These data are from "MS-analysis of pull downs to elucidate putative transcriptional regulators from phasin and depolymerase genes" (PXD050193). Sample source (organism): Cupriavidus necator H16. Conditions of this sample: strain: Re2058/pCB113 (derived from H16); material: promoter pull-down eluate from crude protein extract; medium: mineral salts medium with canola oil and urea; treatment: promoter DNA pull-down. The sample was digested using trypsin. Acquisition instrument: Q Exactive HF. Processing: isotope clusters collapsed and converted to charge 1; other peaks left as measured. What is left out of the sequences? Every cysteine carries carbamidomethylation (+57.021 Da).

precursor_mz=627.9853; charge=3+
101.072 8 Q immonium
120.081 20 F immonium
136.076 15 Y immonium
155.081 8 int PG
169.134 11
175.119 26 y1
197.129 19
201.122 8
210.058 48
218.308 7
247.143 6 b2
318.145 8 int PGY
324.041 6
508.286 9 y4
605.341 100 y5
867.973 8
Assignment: VFIM[Oxidation]DDADQLLPGYLR (very likely)
Mods: oxidation on M4
Molecular formula: C85H132N20O26S
Calculated monoisotopic mass: 1880.9342 Da
Mass error: -0.1 ppm
Intensity explained: 65%
Cleavages seen: 4 of 15
Protein: Chaperone protein HtpG (htpG, Q0K8D7)
Residues: 309-324
Protein's organism: Cupriavidus necator
Order not shown by the fragments: V1-F2, I3-L11, G13-L15